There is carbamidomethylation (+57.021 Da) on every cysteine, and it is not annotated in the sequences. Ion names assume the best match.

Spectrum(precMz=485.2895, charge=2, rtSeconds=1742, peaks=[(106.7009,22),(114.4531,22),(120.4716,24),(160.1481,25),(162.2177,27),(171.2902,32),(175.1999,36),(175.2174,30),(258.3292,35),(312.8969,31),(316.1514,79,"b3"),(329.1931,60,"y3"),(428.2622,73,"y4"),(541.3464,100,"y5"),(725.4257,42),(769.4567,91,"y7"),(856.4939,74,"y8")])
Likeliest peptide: ISDLLVPGR (0.99)
Mods: none
Elemental formula: C43H76N12O13
Calculated mass: 968.5655 Da
Mass error: -1.1 ppm
Share of listed intensity explained: 59%
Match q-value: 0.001
Protein: NAD-specific glutamate dehydrogenase (gdhB, A0A0D8FYP6)
Position in protein: 1441-1449
Organism: Ferrimicrobium acidiphilum
Measured neutral mass: 968.564 Da
Termini: one end was not made by the enzyme
Stretches of unproven order: P7-R9

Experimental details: Sample from Ferrimicrobium acidiphilum DSM 19497. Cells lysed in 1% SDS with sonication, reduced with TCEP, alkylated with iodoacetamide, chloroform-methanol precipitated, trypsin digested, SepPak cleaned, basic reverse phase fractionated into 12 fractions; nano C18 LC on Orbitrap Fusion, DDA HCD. Sample details: strain: DSM 19497; material: cells. The digest was prepared with trypsin. Note that the data were acquired on Orbitrap Fusion with HCD fragmentation.